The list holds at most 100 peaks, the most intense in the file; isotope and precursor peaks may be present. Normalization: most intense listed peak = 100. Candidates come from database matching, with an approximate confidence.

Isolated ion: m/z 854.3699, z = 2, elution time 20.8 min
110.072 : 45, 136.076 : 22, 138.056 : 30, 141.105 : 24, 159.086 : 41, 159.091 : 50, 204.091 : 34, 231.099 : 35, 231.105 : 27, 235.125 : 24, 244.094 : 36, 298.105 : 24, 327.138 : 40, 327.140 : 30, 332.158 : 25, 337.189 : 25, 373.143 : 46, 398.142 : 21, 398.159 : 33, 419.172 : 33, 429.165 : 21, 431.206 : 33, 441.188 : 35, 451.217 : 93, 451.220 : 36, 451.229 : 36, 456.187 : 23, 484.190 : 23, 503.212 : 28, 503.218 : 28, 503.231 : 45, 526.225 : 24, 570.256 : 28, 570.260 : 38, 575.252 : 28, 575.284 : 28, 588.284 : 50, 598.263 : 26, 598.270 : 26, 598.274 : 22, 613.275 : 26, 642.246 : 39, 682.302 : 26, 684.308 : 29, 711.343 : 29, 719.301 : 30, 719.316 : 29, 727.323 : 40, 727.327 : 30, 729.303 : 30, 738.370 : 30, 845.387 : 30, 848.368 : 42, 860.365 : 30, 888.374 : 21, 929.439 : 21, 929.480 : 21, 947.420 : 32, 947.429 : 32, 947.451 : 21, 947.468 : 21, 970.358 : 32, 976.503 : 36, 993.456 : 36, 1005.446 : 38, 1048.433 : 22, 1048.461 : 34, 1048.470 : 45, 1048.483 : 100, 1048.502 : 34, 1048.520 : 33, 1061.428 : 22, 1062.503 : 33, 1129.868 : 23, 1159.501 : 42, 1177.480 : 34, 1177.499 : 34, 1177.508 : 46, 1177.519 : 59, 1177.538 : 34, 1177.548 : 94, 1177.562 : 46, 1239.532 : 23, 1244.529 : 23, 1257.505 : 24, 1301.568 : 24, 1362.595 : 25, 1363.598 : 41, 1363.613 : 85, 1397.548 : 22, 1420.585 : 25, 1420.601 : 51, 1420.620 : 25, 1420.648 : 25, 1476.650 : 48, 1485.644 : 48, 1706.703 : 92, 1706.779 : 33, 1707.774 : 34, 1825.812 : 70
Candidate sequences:
1. TGEGWETVEMHPAYT | very high, 99%
Modifications: none
Precursor mass error: +0.4 ppm
Explained intensity: 23%
Bonds covered: 9 of 14
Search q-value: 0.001
Measured neutral mass: 1706.725 Da
Order not fixed by the main ion series: T1-E3, P12-T15
Peak identities: 110.072 = Imm-H; 136.076 = Imm-Y; 159.091 = Imm-W; 244.094 = internal GEG; 332.158 = internal PAY; 451.220 = y4; 570.260 = y5-H2O; 588.284 = y5; 642.246 = b6-H2O; 682.302 = y11^2; 719.316 = y6; 848.368 = y7; 860.365 = b8; 947.429 = y8; 1048.483 = y9; 1159.501 = y10-H2O; 1177.519 = y10; 1239.532 = b11-H2O; 1257.505 = b11; 1363.598 = y11; 1420.620 = y12

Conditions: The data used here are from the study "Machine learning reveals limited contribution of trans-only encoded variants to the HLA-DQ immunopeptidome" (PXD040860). This sample is of Homo sapiens origin. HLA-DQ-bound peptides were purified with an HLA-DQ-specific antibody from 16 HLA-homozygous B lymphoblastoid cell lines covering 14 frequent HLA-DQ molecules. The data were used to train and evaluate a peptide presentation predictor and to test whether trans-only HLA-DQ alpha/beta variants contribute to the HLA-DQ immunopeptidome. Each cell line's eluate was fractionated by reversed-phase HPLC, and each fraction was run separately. The sample: run type: fraction series; strain: IHW09093; material: HLA-homozygous B lymphoblastoid cells; medium: RPMI with 15% fetal bovine serum and sodium pyruvate; extract: HLA-DQ-bound peptides (SPVL3 antibody affinity eluate); fraction: RP-HPLC fraction 21. Protease: none. Spectrometer: TripleTOF 5600.